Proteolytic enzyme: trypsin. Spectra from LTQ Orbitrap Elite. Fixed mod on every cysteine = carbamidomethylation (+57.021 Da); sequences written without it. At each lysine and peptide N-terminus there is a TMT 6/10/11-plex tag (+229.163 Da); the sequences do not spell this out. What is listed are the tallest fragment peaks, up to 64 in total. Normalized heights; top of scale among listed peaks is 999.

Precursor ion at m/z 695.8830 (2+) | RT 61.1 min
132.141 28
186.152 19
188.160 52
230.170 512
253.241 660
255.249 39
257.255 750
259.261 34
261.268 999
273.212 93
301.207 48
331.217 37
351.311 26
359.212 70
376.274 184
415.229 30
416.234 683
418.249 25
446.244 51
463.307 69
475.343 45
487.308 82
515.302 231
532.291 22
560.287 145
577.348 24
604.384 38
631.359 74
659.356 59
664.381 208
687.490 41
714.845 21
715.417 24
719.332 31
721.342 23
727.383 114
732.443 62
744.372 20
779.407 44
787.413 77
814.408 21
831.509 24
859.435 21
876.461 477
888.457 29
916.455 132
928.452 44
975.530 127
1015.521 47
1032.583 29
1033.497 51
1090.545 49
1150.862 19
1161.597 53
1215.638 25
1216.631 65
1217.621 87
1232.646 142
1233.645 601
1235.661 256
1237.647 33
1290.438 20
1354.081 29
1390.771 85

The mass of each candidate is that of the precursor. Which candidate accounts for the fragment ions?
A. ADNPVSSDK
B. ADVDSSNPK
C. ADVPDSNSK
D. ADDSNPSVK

C: ADVPDSNSK. Ion matches (b and y): 5 for A, 7 for B, 13 for C and 6 for D.

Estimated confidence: 99%
Fragment matches: 416.234 b2+ | 230.170 tag ion | 876.461 y6+ | 515.302 b3+ | 664.381 y4+ | 376.274 y1+ | 975.530 y7+ | 727.383 b5+ | 273.212 a1+ | 487.308 a3+ | 463.307 y2+ | 301.207 b1+ | 928.452 b7+ | 779.407 y5+ | 577.348 y3+ | 814.408 b6+ | 859.435 y6-NH3+
Further peaks fit a co-eluting peptide: ESNVQEVK [z=2] - 446.244 b2+ | 475.343 y2+ | 560.287 b3+ | 604.384 y3+ | 659.356 b4+ | 732.443 y4+ | 787.413 b5+ | 831.509 y5+ | 916.455 b6+ | 1015.521 b7+ | 1032.583 y7+